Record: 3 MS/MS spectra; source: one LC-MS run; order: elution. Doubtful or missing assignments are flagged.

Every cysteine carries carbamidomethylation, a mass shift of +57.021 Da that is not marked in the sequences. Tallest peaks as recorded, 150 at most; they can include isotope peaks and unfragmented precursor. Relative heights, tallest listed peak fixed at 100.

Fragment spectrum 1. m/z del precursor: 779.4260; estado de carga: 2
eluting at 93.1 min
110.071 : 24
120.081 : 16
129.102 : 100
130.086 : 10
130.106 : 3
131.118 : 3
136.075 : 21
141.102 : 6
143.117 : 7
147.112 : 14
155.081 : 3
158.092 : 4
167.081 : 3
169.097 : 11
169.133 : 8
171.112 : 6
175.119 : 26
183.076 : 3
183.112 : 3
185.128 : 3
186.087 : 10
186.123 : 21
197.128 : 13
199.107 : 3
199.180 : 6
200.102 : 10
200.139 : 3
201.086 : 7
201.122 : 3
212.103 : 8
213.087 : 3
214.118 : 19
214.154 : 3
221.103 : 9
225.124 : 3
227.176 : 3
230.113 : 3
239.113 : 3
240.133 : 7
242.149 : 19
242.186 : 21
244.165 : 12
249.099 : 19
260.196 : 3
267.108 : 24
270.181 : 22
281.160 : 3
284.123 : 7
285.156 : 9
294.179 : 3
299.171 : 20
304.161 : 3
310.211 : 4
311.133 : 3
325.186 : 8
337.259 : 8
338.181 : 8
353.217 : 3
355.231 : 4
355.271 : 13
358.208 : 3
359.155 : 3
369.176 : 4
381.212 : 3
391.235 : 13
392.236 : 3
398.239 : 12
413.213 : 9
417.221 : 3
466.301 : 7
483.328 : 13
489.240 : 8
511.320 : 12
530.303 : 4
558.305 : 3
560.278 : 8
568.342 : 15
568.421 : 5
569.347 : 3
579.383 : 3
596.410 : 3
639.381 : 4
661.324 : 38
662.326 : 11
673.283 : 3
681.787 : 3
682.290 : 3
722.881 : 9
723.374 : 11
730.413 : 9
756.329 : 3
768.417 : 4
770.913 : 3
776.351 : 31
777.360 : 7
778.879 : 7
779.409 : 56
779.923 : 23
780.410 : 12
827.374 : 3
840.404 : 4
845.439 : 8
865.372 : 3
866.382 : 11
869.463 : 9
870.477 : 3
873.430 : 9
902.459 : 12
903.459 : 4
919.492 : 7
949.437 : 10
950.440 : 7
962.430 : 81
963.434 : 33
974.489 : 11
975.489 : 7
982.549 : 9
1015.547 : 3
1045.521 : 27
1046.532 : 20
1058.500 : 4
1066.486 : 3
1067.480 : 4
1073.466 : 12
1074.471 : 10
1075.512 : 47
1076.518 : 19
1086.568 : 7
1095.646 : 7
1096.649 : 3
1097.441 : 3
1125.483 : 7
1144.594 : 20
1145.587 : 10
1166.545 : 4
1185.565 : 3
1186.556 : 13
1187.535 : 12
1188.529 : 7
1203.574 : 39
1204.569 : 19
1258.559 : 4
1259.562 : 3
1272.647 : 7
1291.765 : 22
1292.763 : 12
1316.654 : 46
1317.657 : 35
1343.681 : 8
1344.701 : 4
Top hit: IKLQIWDTAGQER
Confidence in the match: moderate, 75%
Other contenders: IKIQLWDTAGQER (very low, 15%); IKLQLWDTAGQER (very low, 5%)
The I/L forms fit the peaks equally well.
Observed mass: 1556.837 Da
Peak labels (top candidate): 158.092 (y1-NH3), 175.119 (y1), 212.103 (internal-TAG-H2O), 230.113 (internal-TAG), 242.186 (b2), 304.161 (y2), 337.259 (b3-H2O), 355.231 (internal-LQI), 355.271 (b3), 466.301 (b4-NH3), 483.328 (b4), 489.240 (y4), 560.278 (y5), 568.421 (a5), 579.383 (b5-NH3), 596.410 (b5), 661.324 (y6), 662.326 (y6 isotope), 722.881 (y12++), 770.913 (precursor-NH3++), 776.351 (y7), 777.360 (y7 isotope), 962.430 (y8), 963.434 (y8 isotope), 1075.512 (y9), 1076.518 (y9 isotope), 1185.565 (y10-H2O), 1186.556 (y10-NH3), 1203.574 (y10), 1204.569 (y10 isotope), 1316.654 (y11), 1317.657 (y11 isotope)
Probably co-isolated: NVAQVAEDTVLQNR, charge 2, m/z 778.91; its peaks: 214.118 (b2), 285.156 (b3), 413.213 (b4), 417.221 (y3), 530.303 (y4), 845.439 (y7), 974.489 (y8), 1045.521 (y9), 1144.594 (y10), 1272.647 (y11), 1343.681 (y12)

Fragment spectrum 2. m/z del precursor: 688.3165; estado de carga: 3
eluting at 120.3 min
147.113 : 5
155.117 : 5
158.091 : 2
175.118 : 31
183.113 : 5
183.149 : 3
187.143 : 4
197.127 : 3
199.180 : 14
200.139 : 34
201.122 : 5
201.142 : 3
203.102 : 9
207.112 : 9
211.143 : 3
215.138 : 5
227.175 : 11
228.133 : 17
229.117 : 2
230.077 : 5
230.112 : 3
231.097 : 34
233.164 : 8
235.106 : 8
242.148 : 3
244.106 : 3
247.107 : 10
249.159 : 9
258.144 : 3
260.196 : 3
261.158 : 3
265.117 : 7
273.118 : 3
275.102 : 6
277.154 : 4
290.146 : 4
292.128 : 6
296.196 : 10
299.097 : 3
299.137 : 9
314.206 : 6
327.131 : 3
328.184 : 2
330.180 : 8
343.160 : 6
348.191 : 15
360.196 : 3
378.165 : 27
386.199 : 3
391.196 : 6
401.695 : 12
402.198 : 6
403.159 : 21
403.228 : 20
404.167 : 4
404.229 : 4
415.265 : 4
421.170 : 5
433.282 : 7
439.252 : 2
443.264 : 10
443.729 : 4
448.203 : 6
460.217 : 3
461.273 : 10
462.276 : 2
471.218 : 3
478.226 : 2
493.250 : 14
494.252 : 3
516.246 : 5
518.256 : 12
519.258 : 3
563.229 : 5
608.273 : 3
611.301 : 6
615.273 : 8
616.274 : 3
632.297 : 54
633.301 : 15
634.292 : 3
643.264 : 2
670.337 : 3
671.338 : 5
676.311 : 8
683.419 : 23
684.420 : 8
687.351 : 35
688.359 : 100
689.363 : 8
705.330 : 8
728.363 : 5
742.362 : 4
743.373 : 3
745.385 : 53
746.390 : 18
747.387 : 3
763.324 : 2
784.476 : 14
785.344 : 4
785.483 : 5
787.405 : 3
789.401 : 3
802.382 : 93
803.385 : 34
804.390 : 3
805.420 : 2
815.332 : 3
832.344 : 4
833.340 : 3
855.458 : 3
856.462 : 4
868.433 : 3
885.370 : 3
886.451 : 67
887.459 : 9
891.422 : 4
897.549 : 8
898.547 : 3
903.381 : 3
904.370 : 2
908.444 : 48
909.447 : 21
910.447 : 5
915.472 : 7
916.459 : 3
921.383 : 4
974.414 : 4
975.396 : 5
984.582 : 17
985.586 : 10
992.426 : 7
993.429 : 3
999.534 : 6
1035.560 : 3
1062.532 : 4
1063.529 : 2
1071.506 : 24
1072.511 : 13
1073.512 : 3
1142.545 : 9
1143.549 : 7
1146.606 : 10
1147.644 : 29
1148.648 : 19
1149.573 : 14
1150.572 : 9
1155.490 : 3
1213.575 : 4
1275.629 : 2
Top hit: EYQLNDSAAYYLNDLDR
Confidence in the match: very high, 99%
Other contenders: nothing close
Elemental formula: C90H131N23O33 | Monoisotopic mass: 2061.9280 Da | Precursor mass error: -0.1 ppm | Matched intensity: 31% | Observed mass: 2061.928 Da | Order not shown by the fragments: E1-Q3, L4-D6
Peak labels: 158.091 (y1-NH3), 175.118 (y1), 230.112 (internal-SAA), 265.117 (a2), 273.118 (y2-NH3), 275.102 (b2-H2O), 290.146 (y2), 343.160 (internal-LND), 386.199 (y3-NH3), 391.196 (internal-YLN), 403.159 (b3-H2O), 403.228 (y3), 404.229 (y3 isotope), 421.170 (b3), 471.218 (internal-QLND), 516.246 (b4-H2O), 518.256 (y4), 519.258 (internal-YQLN), 615.273 (y5-NH3), 616.274 (y5-NH3 isotope), 632.297 (y5), 633.301 (y5 isotope), 728.363 (y6-NH3), 745.385 (y6), 746.390 (y6 isotope), 763.324 (b6), 832.344 (b7-H2O), 833.340 (b7-H2O isotope), 891.422 (y7-NH3), 903.381 (b8-H2O), 904.370 (b8-NH3), 908.444 (y7), 909.447 (y7 isotope), 910.447 (y7 2nd isotope), 921.383 (b8), 974.414 (b9-H2O), 975.396 (b9-NH3), 992.426 (b9), 993.429 (b9 isotope), 1071.506 (y8), 1072.511 (y8 isotope), 1073.512 (y8 2nd isotope), 1142.545 (y9), 1143.549 (y9 isotope), 1155.490 (b10), 1213.575 (y10)
Probably co-isolated: ILSFIPPDGNFR, charge 2, m/z 688.37; its peaks: 227.175 (b2), 314.206 (b3), 461.273 (b4), 493.250 (y4), 608.273 (y5), 705.330 (y6), 802.382 (y7), 1062.532 (y9)

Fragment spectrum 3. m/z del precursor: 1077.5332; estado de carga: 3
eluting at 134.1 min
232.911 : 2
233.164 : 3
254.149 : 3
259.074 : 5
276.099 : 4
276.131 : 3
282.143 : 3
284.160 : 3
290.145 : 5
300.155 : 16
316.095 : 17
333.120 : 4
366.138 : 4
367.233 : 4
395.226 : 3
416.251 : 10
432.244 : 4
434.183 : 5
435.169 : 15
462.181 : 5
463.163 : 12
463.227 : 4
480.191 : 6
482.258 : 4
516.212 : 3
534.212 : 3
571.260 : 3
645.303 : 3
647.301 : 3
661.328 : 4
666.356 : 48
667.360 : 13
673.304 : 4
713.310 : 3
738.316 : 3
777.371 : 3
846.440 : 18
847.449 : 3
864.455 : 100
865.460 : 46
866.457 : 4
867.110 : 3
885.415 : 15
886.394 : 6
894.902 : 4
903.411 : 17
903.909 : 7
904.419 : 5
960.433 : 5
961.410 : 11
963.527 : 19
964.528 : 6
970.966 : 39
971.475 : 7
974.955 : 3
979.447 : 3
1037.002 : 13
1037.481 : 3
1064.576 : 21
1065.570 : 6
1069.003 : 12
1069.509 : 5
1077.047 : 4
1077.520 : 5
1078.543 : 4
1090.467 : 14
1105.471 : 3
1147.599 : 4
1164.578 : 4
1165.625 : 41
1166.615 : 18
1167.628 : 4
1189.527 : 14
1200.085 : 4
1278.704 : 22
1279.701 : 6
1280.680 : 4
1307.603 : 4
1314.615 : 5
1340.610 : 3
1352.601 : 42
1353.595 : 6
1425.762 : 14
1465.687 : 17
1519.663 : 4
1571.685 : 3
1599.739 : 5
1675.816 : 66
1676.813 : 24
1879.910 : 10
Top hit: EGLLSM[+15.9949]ANAGPNTNGSQFFITTVPTPHLDGK
Confidence in the match: high, 90%
Other contenders: nothing close
Elemental formula: C141H220N38O47S | Monoisotopic mass: 3229.5714 Da | Precursor mass error: +2.0 ppm | Matched intensity: 48% | Observed mass: 3229.578 Da | Order not shown by the fragments: E1-L3, L4-M6, A7-N8, P11-F18, P24-T25, P26-H27, L28-K31
Peak labels: 276.131 (internal-QF), 282.143 (b3-H2O), 300.155 (b3), 333.120 (internal-M[+15.9949]AN), 395.226 (b4-H2O), 432.244 (y4), 463.227 (internal-PHLD), 482.258 (y9++), 647.301 (b6), 661.328 (internal-PTPHLD), 666.356 (y6), 667.360 (y6 isotope), 846.440 (y8-H2O), 847.449 (y8-H2O isotope), 864.455 (y8), 865.460 (y8 isotope), 866.457 (y8 2nd isotope), 885.415 (b9-H2O), 886.394 (b9-NH3), 903.411 (b9), 904.419 (b9 isotope), 960.433 (b10), 963.527 (y9), 964.528 (y9 isotope), 1064.576 (y10), 1147.599 (y11-H2O), 1164.578 (y22++), 1165.625 (y11), 1200.085 (y23++), 1278.704 (y12), 1279.701 (y12 isotope), 1425.762 (y13)

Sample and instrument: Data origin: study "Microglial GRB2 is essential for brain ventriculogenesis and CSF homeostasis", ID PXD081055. Material from Mus musculus was analysed. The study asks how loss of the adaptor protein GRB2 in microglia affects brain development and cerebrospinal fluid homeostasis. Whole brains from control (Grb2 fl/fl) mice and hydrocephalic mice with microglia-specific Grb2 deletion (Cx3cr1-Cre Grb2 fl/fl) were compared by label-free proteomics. Experimental condition: material: whole brain; genotype: wild type (Grb2 fl/fl control). Digestion enzyme: trypsin. Peptides were fragmented with HCD and the spectra were recorded on Q Exactive Plus.